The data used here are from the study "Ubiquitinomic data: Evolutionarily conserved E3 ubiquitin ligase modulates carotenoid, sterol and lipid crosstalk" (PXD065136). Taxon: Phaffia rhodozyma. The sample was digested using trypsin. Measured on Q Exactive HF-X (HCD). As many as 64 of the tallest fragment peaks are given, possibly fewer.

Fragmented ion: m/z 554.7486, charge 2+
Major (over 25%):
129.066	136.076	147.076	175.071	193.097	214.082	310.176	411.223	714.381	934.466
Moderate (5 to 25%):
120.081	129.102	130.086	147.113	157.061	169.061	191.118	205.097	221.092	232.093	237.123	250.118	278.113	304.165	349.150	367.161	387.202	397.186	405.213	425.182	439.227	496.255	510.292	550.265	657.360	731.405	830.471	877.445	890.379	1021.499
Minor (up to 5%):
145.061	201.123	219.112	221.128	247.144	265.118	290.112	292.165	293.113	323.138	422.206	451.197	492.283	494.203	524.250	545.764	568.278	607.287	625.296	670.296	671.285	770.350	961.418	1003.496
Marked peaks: y5 670.296, y7 890.379, y8 961.418, b2 219.112, a2 191.118, F immonium 120.081, Y immonium 136.076
Best hit: FAGYSTC[Carbamidomethyl]FR (90%)
Elemental formula: C50H69N13O14S | Explained intensity: 13% | Bond coverage: 3 of 8 | Protein: serine--tRNA ligase (A0A0F7SQZ0) | Observed mass: 1107.483 Da
Likely also present: SSGYGFVTYK, 2+, precursor 554.77. Ions: y1 147.113, b2 175.071, b3 232.093, y2 310.176, y3 411.223, y4 510.292, y5 657.360, y6 714.381, y7 877.445, y8 934.466, y9 1021.499